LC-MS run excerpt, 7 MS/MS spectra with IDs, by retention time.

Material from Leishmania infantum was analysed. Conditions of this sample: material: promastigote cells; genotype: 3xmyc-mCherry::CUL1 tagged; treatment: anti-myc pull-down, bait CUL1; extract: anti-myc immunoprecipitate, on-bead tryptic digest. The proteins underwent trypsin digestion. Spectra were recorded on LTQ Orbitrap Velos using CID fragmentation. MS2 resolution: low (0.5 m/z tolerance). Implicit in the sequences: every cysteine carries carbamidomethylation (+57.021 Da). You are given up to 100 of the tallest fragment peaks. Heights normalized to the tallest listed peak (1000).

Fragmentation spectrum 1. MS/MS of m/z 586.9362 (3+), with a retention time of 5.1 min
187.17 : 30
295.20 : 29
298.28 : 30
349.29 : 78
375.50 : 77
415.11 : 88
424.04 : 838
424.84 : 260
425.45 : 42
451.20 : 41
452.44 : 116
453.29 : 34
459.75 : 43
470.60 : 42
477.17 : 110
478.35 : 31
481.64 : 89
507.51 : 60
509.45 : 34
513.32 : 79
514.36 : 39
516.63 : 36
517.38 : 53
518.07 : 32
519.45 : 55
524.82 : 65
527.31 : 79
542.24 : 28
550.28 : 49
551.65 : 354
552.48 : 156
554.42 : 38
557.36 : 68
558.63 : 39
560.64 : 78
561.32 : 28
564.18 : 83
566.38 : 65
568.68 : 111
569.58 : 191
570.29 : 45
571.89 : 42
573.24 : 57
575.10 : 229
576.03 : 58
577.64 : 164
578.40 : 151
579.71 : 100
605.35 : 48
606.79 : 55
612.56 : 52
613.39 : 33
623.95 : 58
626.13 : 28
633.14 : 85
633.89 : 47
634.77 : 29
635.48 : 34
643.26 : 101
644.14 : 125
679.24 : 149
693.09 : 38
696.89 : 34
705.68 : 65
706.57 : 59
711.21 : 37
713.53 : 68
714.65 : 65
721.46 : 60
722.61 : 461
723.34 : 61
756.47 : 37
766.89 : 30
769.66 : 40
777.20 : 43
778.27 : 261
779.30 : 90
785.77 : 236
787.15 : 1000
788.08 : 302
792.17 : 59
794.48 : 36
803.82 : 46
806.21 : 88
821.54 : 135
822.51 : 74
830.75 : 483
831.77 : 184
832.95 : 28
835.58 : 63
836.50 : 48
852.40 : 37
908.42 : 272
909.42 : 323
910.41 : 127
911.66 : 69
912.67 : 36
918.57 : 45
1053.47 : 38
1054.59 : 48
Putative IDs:
- VSESATHEPDTQQSSR, probability 99%
What each peak is: 477.17 [y4]; 605.35 [y5]; 643.26 [y11++]; 679.24 [y12++]; 722.61 [y13++]; 787.15 [y14++]; 830.75 [y15++]; 187.17 [b2]; 575.10 [b6]; 1053.47 [b10]; 577.64 [b11++]; 568.68 [b11-H2O++]; 821.54 [y7 or y15-H2O++]; 478.35 [y4 isotope]; 576.03 [b6 isotope]

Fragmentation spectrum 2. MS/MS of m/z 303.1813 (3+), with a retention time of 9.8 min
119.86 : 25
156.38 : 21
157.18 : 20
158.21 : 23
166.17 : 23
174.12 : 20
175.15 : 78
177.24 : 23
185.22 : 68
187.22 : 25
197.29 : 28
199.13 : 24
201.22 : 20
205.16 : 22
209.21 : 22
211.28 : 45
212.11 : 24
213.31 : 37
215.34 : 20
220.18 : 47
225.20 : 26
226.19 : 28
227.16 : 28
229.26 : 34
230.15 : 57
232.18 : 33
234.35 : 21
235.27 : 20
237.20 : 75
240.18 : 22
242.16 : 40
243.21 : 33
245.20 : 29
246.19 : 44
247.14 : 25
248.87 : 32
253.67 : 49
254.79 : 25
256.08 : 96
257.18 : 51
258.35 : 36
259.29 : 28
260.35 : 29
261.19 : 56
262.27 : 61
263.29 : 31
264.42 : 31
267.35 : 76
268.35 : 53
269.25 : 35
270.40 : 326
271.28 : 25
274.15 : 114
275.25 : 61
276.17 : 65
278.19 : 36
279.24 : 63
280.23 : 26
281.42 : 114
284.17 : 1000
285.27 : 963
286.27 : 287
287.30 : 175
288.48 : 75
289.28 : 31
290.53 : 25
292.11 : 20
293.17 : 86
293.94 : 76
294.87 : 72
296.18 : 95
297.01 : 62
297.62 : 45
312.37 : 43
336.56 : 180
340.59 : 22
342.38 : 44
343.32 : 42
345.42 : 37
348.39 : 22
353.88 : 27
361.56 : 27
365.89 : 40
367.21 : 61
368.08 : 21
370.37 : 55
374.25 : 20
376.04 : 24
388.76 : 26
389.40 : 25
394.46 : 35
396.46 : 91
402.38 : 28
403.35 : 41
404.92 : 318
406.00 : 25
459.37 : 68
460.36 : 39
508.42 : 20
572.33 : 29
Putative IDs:
- VHVIFHR, probability 95%
What each peak is: 175.15 [y1]; 459.37 [y3]; 336.56 [y5++]; 404.92 [y6++]; 270.40 [y6+++]; 237.20 [b2]

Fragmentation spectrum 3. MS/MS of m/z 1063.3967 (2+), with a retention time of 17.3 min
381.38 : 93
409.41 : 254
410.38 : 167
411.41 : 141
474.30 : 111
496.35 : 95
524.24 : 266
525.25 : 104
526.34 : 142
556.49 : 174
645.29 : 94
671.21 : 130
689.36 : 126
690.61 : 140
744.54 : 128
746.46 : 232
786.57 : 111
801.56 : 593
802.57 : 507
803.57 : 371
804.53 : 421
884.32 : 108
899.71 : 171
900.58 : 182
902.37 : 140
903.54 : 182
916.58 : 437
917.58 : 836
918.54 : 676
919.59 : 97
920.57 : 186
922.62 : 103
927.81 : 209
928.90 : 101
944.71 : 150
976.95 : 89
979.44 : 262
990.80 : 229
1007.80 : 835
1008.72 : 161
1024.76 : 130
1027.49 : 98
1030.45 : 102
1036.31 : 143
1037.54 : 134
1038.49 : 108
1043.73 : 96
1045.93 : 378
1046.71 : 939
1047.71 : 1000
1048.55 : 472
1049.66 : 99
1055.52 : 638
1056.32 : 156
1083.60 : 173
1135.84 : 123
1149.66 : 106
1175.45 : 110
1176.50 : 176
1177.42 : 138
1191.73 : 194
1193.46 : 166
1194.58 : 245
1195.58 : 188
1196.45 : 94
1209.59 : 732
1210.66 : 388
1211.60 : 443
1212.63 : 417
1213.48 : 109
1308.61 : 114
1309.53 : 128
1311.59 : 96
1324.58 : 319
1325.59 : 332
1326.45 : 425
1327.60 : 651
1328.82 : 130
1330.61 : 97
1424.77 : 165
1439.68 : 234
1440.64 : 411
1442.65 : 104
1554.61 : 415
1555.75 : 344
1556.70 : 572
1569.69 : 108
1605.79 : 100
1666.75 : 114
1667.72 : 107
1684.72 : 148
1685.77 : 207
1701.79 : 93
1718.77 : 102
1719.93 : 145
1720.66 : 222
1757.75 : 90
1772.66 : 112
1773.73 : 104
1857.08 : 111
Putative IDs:
- GGGTGNEDDDYEDGGYDAYR, probability 90%
What each peak is: 409.41 [y3]; 744.54 [y6]; 801.56 [y7]; 916.58 [y8]; 927.81 [y16++]; 1325.59 [b13]; 1439.68 [b15]; 900.58 [b10-H2O]; 1308.61 [b13-NH3]

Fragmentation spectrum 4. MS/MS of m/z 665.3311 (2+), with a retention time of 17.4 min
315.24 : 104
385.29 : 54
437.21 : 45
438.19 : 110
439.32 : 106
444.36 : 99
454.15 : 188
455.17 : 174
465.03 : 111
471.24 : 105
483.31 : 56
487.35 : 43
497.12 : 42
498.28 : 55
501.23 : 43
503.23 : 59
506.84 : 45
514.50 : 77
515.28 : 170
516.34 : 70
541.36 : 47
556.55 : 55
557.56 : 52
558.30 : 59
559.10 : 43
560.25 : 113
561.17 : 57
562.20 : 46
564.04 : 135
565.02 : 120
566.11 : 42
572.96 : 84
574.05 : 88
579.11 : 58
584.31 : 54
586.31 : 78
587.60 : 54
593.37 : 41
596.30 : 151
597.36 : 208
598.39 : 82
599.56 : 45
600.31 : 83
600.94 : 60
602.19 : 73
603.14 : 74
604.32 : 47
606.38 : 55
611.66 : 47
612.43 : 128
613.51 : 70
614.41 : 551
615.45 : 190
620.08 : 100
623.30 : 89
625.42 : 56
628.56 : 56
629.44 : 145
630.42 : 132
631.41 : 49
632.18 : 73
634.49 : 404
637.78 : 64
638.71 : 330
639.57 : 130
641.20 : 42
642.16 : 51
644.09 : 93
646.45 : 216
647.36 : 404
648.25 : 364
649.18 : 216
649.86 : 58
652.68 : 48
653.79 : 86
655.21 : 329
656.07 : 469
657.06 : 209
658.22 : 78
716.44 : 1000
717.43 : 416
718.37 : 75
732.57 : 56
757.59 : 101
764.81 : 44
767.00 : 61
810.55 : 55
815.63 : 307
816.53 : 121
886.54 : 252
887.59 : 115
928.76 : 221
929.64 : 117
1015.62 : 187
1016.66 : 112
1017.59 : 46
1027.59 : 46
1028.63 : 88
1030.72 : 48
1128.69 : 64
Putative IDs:
- NSLEAVPEEDVK, probability 90%
What each peak is: 716.44 [y6]; 815.63 [y7]; 886.54 [y8]; 1015.62 [y9]; 1128.69 [y10]; 315.24 [b3]; 444.36 [b4]; 515.28 [b5]; 614.41 [b6]; 498.28 [b5-NH3]; 596.30 [b6-H2O]; 597.36 [b6-NH3]; 487.35 [a5]; 656.07 [prec-H2O++]; 516.34 [b5 isotope]; 598.39 [b6-NH3 isotope]; 615.45 [b6 isotope]; 717.43 [y6 isotope]; 816.53 [y7 isotope]; 887.59 [y8 isotope]; 1016.66 [y9 isotope]

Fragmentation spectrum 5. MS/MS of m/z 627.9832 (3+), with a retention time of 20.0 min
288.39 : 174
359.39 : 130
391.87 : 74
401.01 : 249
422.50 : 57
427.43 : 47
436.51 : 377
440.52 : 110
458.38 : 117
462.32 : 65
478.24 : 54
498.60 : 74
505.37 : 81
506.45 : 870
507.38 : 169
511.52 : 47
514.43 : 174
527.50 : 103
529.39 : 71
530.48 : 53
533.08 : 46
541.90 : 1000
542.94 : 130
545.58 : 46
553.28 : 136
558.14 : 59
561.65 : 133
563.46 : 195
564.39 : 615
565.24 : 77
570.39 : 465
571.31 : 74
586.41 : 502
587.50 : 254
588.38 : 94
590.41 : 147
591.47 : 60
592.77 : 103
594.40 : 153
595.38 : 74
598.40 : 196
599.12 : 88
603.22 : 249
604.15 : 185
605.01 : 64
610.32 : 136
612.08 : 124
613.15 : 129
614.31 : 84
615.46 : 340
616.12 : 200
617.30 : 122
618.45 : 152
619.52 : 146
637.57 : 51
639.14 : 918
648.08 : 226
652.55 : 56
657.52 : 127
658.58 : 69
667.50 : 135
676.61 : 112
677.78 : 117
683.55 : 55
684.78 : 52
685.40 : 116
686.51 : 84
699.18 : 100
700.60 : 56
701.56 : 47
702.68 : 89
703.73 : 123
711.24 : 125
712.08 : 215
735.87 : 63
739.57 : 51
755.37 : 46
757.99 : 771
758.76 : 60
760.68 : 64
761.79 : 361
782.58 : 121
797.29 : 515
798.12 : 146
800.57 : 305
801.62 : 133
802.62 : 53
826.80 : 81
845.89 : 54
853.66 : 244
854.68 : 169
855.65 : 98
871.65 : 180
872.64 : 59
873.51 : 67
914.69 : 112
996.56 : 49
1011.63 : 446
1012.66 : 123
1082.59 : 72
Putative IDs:
- TEASQALVAPPANAVGDDR, probability 98%
What each peak is: 462.32 [y4]; 914.69 [y9]; 1011.63 [y10]; 506.45 [y10++]; 1082.59 [y11]; 541.90 [y11++]; 648.08 [y13++]; 826.80 [y17++]; 800.57 [b8]; 871.65 [b9]; 436.51 [b9++]; 711.24 [b15++]; 797.29 [b17++]; 570.39 [b6-H2O]; 801.62 [b8 isotope]; 872.64 [b9 isotope]; 1012.66 [y10 isotope]

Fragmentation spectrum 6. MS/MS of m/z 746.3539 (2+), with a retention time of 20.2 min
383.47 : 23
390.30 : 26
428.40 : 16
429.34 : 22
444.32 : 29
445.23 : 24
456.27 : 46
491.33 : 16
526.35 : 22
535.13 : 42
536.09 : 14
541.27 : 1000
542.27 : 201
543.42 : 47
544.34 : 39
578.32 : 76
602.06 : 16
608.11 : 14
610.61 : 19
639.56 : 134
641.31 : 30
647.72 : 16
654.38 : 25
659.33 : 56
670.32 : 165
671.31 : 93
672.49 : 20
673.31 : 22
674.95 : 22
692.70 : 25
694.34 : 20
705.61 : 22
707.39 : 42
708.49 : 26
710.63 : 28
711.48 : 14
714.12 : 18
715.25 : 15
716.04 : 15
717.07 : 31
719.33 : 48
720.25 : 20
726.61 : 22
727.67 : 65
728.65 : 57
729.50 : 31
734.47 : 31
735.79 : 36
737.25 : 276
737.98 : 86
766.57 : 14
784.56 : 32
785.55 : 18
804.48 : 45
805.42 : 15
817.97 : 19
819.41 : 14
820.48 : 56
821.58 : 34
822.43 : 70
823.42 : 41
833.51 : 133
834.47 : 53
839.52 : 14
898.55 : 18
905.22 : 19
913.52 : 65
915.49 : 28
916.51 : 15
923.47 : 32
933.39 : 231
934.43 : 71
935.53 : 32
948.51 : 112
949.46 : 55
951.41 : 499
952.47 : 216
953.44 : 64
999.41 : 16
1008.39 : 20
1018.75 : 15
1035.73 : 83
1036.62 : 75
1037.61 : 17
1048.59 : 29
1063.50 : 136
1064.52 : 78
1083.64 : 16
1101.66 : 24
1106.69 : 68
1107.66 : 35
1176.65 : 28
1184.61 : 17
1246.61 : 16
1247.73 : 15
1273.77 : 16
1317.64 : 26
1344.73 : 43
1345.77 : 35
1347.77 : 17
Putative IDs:
- VDTLDDYEPPTAR, probability 99%
What each peak is: 444.32 [y4]; 541.27 [y5]; 670.32 [y6]; 833.51 [y7]; 948.51 [y8]; 1063.50 [y9]; 1176.65 [y10]; 639.56 [y11++]; 429.34 [b4]; 544.34 [b5]; 659.33 [b6]; 822.43 [b7]; 951.41 [b8]; 1048.59 [b9]; 1317.64 [b12]; 526.35 [b5-H2O]; 641.31 [b6-H2O]; 933.39 [b8-H2O]; 923.47 [a8]; 737.25 [prec-H2O++]; 542.27 [y5 isotope]; 671.31 [y6 isotope]; 823.42 [b7 isotope]; 834.47 [y7 isotope]; 934.43 [b8-H2O isotope]; 949.46 [y8 isotope]; 952.47 [b8 isotope]; 1064.52 [y9 isotope]

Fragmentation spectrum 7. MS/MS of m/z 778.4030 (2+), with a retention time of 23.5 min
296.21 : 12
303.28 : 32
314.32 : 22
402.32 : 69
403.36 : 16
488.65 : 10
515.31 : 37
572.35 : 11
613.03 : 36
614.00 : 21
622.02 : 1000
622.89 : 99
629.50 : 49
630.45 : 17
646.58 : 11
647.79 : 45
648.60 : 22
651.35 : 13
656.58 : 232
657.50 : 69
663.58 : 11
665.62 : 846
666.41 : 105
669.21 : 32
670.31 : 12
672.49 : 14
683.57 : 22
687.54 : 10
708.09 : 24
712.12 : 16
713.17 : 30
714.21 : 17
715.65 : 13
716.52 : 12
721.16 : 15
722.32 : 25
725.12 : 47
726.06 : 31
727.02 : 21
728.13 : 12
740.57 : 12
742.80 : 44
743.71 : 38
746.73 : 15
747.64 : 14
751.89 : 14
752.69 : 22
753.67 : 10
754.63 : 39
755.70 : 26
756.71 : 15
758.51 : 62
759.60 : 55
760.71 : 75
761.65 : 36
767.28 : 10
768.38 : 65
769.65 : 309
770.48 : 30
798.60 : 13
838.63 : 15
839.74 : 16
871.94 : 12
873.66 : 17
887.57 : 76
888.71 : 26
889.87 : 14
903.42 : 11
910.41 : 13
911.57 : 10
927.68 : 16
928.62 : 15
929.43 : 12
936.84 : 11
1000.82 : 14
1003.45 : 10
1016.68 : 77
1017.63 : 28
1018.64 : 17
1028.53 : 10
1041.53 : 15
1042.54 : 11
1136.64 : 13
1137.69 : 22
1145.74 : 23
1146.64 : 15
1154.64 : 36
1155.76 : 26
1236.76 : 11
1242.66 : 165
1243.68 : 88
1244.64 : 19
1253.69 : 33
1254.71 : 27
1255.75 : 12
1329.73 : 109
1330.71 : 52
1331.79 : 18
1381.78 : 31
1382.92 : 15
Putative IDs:
- LLSPEEEENLVQR, probability 99%
What each peak is: 303.28 [y2]; 402.32 [y3]; 515.31 [y4]; 629.50 [y5]; 758.51 [y6]; 887.57 [y7]; 1016.68 [y8]; 1145.74 [y9]; 1242.66 [y10]; 622.02 [y10++]; 1329.73 [y11]; 665.62 [y11++]; 314.32 [b3]; 1154.64 [b10]; 1253.69 [b11]; 1381.78 [b12]; 656.58 [y11-H2O++]; 1137.69 [b10-NH3]; 769.65 [prec-H2O++]; 403.36 [y3 isotope]; 630.45 [y5 isotope]; 888.71 [y7 isotope]; 1017.63 [y8 isotope]; 1146.64 [y9 isotope]; 1155.76 [b10 isotope]; 1243.68 [y10 isotope]; 1254.71 [b11 isotope]; 1330.71 [y11 isotope]; 1382.92 [b12 isotope]